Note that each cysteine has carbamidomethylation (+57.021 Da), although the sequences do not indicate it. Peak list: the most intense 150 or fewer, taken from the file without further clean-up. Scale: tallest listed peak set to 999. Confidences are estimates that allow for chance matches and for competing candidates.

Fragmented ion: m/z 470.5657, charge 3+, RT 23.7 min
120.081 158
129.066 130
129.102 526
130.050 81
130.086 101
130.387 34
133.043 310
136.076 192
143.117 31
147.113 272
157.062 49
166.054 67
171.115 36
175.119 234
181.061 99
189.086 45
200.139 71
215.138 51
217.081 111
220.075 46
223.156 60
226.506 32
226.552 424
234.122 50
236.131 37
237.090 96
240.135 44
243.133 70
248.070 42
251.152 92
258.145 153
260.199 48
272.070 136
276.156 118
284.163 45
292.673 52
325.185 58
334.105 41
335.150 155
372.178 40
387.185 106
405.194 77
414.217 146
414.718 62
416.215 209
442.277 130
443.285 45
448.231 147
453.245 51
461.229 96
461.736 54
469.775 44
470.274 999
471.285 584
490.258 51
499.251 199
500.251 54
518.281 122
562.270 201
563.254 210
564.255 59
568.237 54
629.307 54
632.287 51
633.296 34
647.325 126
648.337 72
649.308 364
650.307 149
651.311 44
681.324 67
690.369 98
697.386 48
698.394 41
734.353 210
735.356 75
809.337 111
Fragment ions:
  129.102 y1-H2O
  130.086 y1-NH3
  147.113 y1
  258.145 y2-H2O
  276.156 y2
  334.105 int. EGM(+15.99)
  372.178 int. ELE
  387.185 y3-H2O
  405.194 y3
  416.215 b4
  499.251 b5-CH4SO
  500.251 b5-CH4SO iso1
  518.281 y4
  563.254 b5
  564.255 b5 iso1
  629.307 y5-H2O
  632.287 b11^2
  647.325 y5
  734.353 y6
  735.356 y6 iso1
Leading candidate: KTEGM(+15.99)ISELEEK [0.99]
Calculated monoisotopic mass: 1408.6756 Da
Cleavages seen: 8 of 11
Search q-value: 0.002
Measured neutral mass: 1408.675 Da
Residues whose order the peaks leave open: K1-G4

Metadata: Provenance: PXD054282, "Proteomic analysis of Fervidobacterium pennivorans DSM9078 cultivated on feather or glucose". Derived from Fervidobacterium pennivorans DSM 9078. The sample was digested using trypsin. The experiment used Orbitrap Exploris 480 as its mass spectrometer.